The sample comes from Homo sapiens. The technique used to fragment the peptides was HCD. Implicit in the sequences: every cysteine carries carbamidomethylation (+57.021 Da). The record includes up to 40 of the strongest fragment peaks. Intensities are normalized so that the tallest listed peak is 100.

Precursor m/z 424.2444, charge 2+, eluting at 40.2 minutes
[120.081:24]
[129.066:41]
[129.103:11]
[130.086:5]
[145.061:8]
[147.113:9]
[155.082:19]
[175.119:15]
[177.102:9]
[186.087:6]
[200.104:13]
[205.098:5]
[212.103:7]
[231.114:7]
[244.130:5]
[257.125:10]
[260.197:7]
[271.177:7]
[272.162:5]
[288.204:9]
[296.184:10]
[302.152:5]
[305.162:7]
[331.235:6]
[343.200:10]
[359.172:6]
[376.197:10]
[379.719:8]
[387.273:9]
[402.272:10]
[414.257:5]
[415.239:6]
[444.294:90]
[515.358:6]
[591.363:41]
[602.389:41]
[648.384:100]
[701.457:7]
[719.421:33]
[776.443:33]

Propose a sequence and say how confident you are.
- AGAGFGVLR (prob. 0.99)

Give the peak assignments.
m/z 648.384: y(6)
m/z 444.294: y(4)
m/z 591.363: y(5)
m/z 129.066: b(2)
m/z 776.443: y(8)
m/z 719.421: y(7)
m/z 120.081: Imm-F
m/z 175.119: y(1)
m/z 200.104: b(3)
m/z 257.125: b(4)
m/z 296.184: y(5) 2+
m/z 387.273: y(3)
m/z 288.204: y(2)
m/z 177.102: int GF-CO
m/z 271.177: y(2)-NH3
m/z 186.087: int GAG
m/z 415.239: parent-H2O 2+
m/z 205.098: int GF

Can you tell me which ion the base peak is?
m/z 648.384 is labelled y(6), which refers to the last 6 residues (GFGVLR), charge 1+.